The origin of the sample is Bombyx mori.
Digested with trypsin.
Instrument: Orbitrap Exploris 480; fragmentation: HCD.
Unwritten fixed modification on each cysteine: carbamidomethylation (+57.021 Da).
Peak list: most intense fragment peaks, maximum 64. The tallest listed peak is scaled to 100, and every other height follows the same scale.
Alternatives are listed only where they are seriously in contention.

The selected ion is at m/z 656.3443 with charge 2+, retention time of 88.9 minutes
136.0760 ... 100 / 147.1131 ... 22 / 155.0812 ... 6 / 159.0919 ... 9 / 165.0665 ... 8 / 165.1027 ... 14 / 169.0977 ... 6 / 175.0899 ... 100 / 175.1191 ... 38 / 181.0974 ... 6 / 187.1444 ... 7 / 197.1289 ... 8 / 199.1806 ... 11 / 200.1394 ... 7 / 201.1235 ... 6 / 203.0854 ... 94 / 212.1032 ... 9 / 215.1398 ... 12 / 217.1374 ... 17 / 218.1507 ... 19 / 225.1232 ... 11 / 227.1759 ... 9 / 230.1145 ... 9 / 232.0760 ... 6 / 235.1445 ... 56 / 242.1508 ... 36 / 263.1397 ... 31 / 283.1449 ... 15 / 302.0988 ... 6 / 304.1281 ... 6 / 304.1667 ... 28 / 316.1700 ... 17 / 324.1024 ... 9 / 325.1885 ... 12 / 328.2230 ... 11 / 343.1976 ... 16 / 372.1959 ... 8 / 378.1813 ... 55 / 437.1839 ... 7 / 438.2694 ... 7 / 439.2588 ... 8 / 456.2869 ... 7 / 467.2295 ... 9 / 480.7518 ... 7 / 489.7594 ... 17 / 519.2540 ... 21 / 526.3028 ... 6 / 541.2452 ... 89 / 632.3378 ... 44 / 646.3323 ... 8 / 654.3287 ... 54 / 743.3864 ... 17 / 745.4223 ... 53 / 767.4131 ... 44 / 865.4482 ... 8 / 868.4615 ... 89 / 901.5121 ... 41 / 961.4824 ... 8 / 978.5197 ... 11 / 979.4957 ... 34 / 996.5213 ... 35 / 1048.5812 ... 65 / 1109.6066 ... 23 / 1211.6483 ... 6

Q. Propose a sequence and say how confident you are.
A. AMLQTLIYCAK, probability 0.99

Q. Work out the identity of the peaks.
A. 147.1131 (y1 +K), 218.1507 (y2 +A), 378.1813 (y3 +C), 541.2452 (y4 +Y), 654.3287 (y5 +I), 767.4131 (y6 +L), 868.4615 (y7 +T), 996.5213 (y8 +Q), 1109.6066 (y9 +L), 203.0854 (b2 +AM), 316.1700 (b3 +L), 200.1394 (y2-H2O), 201.1235 (y2-NH3), 979.4957 (y8-NH3), 489.7594 (y8-H2O^2), 175.0899 (a2), 187.1444 (internal-TL-CO), 197.1289 (internal-TL-H2O), 199.1806 (internal-LI-CO), 212.1032 (internal-QT-H2O), 215.1398 (internal-TL), 227.1759 (internal-LI), 230.1145 (internal-QT), 232.0760 (internal-CA), 242.1508 (internal-LQ), 324.1024 (internal-YC), 325.1885 (internal-LQT-H2O), 328.2230 (internal-TLI), 343.1976 (internal-LQT), 437.1839 (internal-IYC), 136.0760 (imm Y)

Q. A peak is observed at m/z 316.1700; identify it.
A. The signal at m/z 316.1700 corresponds to b3, namely the first 3 residues (AML), charge 1+.

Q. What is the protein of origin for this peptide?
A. Uncharacterized protein (A0A8R2AM72), residues 361 to 371.